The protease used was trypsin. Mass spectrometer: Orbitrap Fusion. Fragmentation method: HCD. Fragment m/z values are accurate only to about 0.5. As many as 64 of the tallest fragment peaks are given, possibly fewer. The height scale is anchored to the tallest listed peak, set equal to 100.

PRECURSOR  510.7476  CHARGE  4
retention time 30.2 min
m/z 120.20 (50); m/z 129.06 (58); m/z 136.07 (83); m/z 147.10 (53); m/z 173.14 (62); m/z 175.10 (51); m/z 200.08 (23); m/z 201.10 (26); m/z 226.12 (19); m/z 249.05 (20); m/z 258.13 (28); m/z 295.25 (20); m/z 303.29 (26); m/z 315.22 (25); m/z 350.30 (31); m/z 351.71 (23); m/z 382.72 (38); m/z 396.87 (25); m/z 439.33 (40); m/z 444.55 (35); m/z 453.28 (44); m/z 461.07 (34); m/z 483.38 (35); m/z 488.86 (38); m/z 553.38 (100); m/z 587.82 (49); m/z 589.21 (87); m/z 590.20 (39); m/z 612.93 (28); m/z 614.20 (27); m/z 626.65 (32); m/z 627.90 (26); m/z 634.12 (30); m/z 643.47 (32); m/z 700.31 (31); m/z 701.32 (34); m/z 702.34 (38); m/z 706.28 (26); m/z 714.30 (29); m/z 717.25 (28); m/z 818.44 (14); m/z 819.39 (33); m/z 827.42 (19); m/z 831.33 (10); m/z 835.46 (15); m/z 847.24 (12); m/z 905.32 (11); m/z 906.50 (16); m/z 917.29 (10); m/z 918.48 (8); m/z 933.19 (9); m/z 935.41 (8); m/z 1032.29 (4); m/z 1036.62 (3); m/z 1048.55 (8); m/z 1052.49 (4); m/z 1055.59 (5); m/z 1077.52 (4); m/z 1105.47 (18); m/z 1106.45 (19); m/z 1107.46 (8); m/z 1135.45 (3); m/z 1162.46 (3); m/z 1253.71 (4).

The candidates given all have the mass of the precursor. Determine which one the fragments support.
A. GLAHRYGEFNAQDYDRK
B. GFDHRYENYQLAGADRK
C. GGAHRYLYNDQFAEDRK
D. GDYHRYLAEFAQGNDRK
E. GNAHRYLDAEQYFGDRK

The answer is D. The b and y ions that match come to 7 for A, 9 for B, 7 for C, 17 for D and 6 for E.

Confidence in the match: secure
Interpreted peaks: 120.20 F immonium, 129.06 y(1)-H2O, 136.07 Y immonium, 147.10 y(1), 173.14 b(2), 295.25 y(5) 2+, 303.29 y(2), 315.22 b(5) 2+, 396.87 b(6) 2+, 453.28 b(7) 2+, 488.86 b(8) 2+, 553.38 b(9) 2+, 589.21 y(5), 590.20 y(5) isotope, 626.65 b(10) 2+, 706.28 y(12) 2+, 717.25 y(6), 905.32 b(7), 935.41 y(8), 1077.52 a(9), 1105.47 b(9), 1135.45 y(10)